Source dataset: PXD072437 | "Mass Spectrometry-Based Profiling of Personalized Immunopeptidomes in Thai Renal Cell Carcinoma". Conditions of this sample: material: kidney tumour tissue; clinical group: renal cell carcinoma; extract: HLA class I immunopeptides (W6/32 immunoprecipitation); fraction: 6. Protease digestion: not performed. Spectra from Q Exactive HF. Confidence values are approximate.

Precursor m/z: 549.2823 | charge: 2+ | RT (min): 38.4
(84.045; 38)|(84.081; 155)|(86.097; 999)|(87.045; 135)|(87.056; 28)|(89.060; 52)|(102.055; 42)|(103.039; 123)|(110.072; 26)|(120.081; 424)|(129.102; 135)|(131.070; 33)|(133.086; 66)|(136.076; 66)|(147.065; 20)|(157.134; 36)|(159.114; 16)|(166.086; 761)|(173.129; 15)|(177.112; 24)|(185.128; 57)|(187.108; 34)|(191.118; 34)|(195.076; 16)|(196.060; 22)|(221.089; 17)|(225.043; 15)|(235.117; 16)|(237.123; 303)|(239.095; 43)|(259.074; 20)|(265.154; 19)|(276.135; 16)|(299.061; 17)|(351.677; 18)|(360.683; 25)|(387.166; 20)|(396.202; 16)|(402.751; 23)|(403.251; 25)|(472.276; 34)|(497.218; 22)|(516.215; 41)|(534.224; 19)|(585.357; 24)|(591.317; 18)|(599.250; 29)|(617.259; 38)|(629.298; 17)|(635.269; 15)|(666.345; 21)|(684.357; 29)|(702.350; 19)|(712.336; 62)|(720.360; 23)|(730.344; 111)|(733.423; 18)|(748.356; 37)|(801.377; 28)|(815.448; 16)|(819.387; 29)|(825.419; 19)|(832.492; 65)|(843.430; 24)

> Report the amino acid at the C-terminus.
F, phenylalanine.

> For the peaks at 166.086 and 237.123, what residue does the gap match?
The peaks are 71.037 apart, matching alanine (A) with residue mass 71.037.

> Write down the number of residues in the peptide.
A total of 9 residues.

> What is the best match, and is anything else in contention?
EM[Oxidation]KETIIAF
Confidence: near certain

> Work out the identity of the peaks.
84.045 E-H2O immonium | 84.081 K-NH3 immonium | 86.097 L/I immonium | 102.055 a1 | 120.081 F immonium | 157.134 internal-IA-CO | 166.086 y1 | 185.128 internal-IA | 237.123 y2 | 259.074 b2-H2O | 276.135 internal-M[Oxidation]K | 387.166 b3-H2O | 472.276 internal-KETI | 516.215 b4-H2O | 534.224 b4 | 617.259 b5-H2O | 635.269 b5 | 684.357 b6-CH4SO | 720.360 a6 | 730.344 b6-H2O | 748.356 b6 | 843.430 b7-H2O

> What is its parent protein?
Eukaryotic translation initiation factor 3 subunit B (EIF3B, P55884), residues 560 to 568.

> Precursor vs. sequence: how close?
A theoretical m/z of 549.2810 puts the error at +2.4 ppm.